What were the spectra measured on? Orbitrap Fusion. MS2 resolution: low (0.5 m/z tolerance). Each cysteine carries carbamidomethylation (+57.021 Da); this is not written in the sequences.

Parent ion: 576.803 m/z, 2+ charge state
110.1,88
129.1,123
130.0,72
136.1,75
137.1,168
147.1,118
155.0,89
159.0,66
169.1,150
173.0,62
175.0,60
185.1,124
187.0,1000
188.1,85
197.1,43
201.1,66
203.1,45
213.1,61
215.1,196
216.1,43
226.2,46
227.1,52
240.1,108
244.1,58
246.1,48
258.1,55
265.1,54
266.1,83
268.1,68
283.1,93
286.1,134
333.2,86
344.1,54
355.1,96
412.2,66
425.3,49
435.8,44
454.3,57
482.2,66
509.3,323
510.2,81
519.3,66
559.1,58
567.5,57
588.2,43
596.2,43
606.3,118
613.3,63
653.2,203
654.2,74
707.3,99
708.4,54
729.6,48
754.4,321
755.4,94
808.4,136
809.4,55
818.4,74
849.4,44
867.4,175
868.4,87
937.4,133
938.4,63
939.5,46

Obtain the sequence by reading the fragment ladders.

A neutral mass of 1151.591 Da follows from the precursor at m/z 576.803 with charge 2+.

Reading the y ions from the C-terminus, with water plus a proton (19.018) as the start:
y(n) 155.0: +136.0 = an unresolved gap
y(n) 283.1: +128.1 = K/Q
y(n) 412.2: +129.1 = E
y(n) 509.3: +97.1 = P
y(n) 596.2: +86.9 = S
y(n) 653.2: +57.0 = G
y(n) 754.4: +101.2 = T
y(n) 867.4: +113.0 = L/I
Delta (MH+ - last y): 285.2 = a gap that fits E + R, or V + W (order open)

With a proton (1.007) as the starting point, the b ladder from the N-terminus reads:
b(n) 187.0: +186.0 = a gap that fits W, or A + D, or E + G, or S + V (order open)
b(n) 286.1: +99.1 = V

Result: <186.0>VLTGSPE(K/Q)<136.0>, incomplete where a mass is shown. L is written for L/I.

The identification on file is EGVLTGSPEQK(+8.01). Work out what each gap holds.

EG weighs 186.064, for the gap of 186.0.
K(+8.01) weighs 136.109, for the gap of 136.0.
The whole peptide comes to 1151.591 Da, against 1151.591 measured.

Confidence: 0.99
Fragment matches: 155.0 is y1, 283.1 is y2, 412.2 is y3, 509.3 is y4, 596.2 is y5, 653.2 is y6, 754.4 is y7, 867.4 is y8, 187.0 is b2, 286.1 is b3, 137.1 is y1-H2O, 265.1 is y2-H2O, 266.1 is y2-NH3, 849.4 is y8-H2O, 169.1 is b2-H2O, 268.1 is b3-H2O, 482.2 is b5-H2O, 159.0 is a2, 258.1 is a3, 510.2 is y4 iso1, 654.2 is y6 iso1, 755.4 is y7 iso1, 868.4 is y8 iso1